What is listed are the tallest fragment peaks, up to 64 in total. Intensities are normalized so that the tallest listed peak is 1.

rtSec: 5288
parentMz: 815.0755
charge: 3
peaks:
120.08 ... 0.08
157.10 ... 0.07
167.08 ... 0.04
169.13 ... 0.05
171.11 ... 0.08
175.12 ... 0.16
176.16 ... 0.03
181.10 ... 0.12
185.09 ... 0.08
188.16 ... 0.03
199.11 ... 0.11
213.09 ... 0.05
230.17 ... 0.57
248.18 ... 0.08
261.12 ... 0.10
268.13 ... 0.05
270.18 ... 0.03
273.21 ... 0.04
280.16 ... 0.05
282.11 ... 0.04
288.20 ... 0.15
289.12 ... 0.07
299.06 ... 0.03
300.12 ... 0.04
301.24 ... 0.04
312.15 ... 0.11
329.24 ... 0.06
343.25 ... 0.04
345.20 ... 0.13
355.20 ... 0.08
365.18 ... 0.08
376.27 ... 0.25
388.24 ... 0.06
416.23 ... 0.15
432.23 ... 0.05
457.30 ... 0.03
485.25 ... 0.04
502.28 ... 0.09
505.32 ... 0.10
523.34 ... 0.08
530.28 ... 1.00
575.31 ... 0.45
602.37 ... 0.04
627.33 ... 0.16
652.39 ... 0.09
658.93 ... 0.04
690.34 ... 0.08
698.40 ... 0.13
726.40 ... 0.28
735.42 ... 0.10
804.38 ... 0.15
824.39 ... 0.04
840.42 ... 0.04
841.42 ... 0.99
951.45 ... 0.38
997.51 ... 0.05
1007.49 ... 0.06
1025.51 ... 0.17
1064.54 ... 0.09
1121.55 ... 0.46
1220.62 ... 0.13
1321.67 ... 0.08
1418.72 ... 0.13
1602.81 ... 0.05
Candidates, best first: {"(tmt)-DANPVDPSPTVGIFNDGTELR": "90%"}
Mods: a TMT 6/10/11-plex tag on the N-terminus | Calculated mass: 2442.2230 Da | Mass error: -7.5 ppm | Matched intensity: 82% | Bond coverage: 17 of 20 | Order not shown by the fragments: P7-S8, G17-E19
Fragment assignments: F immonium = 120.08 | internal-VG = 157.10 | internal-PS-H2O = 167.08 | internal-GI = 171.11 | y(1) = 175.12 | internal-PT-H2O = 181.10 | internal-PS = 185.09 | internal-PT = 199.11 | internal-DP = 213.09 | tag ion = 230.17 | internal-VGI = 270.18 | internal-DPS-H2O = 282.11 | y(2) = 288.20 | internal-DPS = 300.12 | internal-PVD = 312.15 | b(1) = 345.20 | internal-PTVG = 355.20 | a(2) = 388.24 | b(2) = 416.23 | a(3) = 502.28 | b(3) = 530.28 | y(5) = 575.31 | b(4) = 627.33 | y(6) = 690.34 | a(5) = 698.40 | b(5) = 726.40 | y(7) = 804.38 | b(6)-NH3 = 824.39 | b(6) = 841.42 | y(8) = 951.45 | a(8) = 997.51 | b(8)-H2O = 1007.49 | b(8) = 1025.51 | y(9) = 1064.54 | y(10) = 1121.55 | y(11) = 1220.62 | y(12) = 1321.67 | y(13) = 1418.72 | y(15) = 1602.81

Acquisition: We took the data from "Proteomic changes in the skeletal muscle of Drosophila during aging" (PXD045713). Organism: Drosophila melanogaster. Conditions of this sample: run type: fraction series; strain: w1118; material: thorax (skeletal muscle), male; mixed conditions: age 1 week and 8 weeks; fraction: 4. Digest: trypsin. Mass spectrometer Orbitrap Fusion, fragmentation HCD.